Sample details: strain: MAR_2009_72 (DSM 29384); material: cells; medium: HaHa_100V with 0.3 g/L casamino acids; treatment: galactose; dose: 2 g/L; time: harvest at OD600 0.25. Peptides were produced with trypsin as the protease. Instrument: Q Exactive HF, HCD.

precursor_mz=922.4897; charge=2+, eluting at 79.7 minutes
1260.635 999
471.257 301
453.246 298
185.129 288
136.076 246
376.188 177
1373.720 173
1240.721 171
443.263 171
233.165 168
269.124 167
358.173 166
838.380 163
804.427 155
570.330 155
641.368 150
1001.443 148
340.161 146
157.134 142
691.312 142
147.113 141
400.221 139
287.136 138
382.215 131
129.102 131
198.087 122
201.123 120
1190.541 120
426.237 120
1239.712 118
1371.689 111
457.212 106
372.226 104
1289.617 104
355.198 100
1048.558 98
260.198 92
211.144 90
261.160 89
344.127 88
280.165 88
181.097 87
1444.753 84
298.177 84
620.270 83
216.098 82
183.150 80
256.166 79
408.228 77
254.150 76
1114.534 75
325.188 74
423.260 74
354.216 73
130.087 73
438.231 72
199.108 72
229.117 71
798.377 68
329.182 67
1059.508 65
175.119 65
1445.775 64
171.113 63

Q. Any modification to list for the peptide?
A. No, none.

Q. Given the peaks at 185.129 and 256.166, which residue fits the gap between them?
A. Between the peaks lies a gap of 71.037, matching alanine (A), for which the residue mass is 71.037.

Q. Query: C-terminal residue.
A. K (lysine).

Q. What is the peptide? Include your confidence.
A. IAAGSALPDMLYAFYIK (confidence 99%)

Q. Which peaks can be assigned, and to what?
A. 129.102: y1-H2O; 130.087: y1-NH3; 136.076: Imm-Y; 147.113: y1; 157.134: a2; 183.150: internal LP-CO; 185.129: b2; 198.087: internal AGS-H2O; 211.144: internal LP; 216.098: internal AGS; 256.166: b3; 260.198: y2; 287.136: internal AAGS; 329.182: internal GSAL; 344.127: internal PDM; 372.226: a5; 400.221: b5; 423.260: y3; 443.263: a6; 453.246: b6-H2O; 457.212: internal LPDM; 471.257: b6; 570.330: y4; 641.368: y5; 691.312: internal PDMLYA; 804.427: y6; 1048.558: y8; 1260.635: y10; 1373.720: y11; 1444.753: y12

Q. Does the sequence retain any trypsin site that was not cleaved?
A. Zero.

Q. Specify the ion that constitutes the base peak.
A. m/z 1260.635 = y10; the last 10 residues (PDMLYAFYIK), charge 1+.